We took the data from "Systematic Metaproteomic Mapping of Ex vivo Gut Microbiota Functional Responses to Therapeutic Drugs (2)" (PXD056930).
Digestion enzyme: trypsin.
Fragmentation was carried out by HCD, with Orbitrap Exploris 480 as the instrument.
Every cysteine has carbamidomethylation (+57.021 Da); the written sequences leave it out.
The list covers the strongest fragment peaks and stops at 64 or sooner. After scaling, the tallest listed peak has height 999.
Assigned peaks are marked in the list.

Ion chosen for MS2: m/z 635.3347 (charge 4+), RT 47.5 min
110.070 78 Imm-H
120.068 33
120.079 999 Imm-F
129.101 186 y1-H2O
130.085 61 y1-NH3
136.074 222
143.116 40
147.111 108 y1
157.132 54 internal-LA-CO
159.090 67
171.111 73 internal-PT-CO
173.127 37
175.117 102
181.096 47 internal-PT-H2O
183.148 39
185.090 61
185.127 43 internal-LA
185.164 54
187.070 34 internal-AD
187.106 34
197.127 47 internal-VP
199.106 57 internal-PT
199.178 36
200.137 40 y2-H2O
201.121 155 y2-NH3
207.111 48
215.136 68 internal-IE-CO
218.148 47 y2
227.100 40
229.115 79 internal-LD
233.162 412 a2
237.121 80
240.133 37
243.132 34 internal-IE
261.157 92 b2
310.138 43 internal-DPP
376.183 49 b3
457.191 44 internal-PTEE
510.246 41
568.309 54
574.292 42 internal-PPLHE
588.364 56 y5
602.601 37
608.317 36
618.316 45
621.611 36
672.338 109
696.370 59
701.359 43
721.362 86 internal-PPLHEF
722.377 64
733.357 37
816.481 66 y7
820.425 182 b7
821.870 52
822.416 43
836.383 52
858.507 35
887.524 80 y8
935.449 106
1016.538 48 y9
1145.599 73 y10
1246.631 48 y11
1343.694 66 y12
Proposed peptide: FLDPPLHEFVPTEEADIEKLAK (prob. 0.99)
Mods: none | Intensity explained: 67% | Cleavages seen: 12 of 21 | Precursor neutral mass: 2537.310 Da